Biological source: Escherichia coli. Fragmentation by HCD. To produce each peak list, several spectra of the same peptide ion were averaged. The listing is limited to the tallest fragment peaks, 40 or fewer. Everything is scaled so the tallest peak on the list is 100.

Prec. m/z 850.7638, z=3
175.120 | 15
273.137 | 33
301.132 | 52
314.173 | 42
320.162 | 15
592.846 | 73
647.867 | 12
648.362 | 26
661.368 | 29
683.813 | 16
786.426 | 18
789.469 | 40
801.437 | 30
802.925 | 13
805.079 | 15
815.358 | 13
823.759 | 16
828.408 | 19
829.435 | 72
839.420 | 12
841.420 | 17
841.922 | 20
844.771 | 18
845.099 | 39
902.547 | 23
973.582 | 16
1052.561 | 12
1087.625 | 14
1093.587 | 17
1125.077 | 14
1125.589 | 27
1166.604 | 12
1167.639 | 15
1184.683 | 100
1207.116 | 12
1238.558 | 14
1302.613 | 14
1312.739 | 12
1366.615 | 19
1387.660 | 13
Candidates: {"HYM[+15.9949]QKEIYEQPNAIKNTLTGR": "very high, 99%"}
Elemental formula: C111H176N32O35S; Monoisotopic mass: 2549.2697 Da; Explained intensity: 74%; Bonds covered: 11 of 20; Source protein: Glutamine--fructose-6-phosphate aminotransferase [isomerizing] (glmS, P17169); Location: 251-271; Organism: Escherichia coli; Stretches of unproven order: M3-I7, Y8-E9, N16-G20
Peak annotations: 175.120 -> y1 | 273.137 -> a2 | 301.132 -> b2 | 592.846 -> y11 2+ | 647.867 -> y12-H2O 2+ | 648.362 -> y12-NH3 2+ | 661.368 -> y6 | 683.813 -> b10 2+ | 789.469 -> y7 | 802.925 -> y14 2+ | 805.079 -> y20 3+ | 815.358 -> b6-H2O | 829.435 -> precursor-CH4SO 3+ | 844.771 -> precursor-H2O 3+ | 845.099 -> precursor-NH3 3+ | 902.547 -> y8 | 973.582 -> y9 | 1087.625 -> y10 | 1093.587 -> y19-CH4SO 2+ | 1125.589 -> y19 2+ | 1184.683 -> y11 | 1207.116 -> y20 2+ | 1238.558 -> b9 | 1302.613 -> b10-CH4SO | 1312.739 -> y12 | 1366.615 -> b10